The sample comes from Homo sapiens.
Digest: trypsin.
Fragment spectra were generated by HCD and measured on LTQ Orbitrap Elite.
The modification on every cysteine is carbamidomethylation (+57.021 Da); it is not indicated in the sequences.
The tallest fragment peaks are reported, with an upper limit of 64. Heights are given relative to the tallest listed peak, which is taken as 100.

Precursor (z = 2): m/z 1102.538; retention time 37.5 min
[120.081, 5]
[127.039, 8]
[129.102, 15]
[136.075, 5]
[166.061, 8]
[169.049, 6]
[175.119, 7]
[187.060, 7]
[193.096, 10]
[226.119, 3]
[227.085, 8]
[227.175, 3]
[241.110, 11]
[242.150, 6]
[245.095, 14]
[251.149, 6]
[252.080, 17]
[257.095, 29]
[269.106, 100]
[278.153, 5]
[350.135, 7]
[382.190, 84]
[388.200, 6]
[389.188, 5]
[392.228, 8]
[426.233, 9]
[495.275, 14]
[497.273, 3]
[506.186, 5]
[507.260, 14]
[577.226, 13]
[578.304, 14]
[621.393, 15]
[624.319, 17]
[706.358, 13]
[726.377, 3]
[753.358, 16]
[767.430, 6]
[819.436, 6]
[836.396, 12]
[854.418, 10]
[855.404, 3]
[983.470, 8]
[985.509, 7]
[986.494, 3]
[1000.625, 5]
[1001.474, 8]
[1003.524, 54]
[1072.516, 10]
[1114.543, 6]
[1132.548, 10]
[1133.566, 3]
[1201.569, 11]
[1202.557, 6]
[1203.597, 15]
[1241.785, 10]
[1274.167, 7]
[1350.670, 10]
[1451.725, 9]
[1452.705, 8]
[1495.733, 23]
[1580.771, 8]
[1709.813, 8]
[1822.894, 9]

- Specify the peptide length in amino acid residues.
  A total of 19 residues.

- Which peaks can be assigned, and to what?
  imm F (120.081), y1-H2O (129.102), int IL (227.175), a2 (241.110), int LQ (242.150), int HI (251.149), b2 (269.106), y2 (278.153), b3 (382.190), y3-H2O (388.200), y3-NH3 (389.188), int PSLQ (426.233), b4 (495.275), int PSLQA (497.273), y4 (507.260), y5 (578.304), b5 (624.319), y6 (706.358), y13^2 (726.377), b6 (753.358), y7 (819.436), b7-H2O (836.396), b7 (854.418), y15^2 (855.404), b8-H2O (983.470), y9-H2O (985.509), y9-NH3 (986.494), b8 (1001.474), y9 (1003.524), b9 (1072.516), y10-H2O (1114.543), y10 (1132.548), b10 (1201.569), y11 (1203.597), y12 (1350.670), y13 (1451.725), y14 (1580.771), y15 (1709.813), y16 (1822.894)

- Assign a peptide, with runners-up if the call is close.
  MHILEETFAEPSLQATQMK
Confidence: high, 99%

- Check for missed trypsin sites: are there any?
  No, none.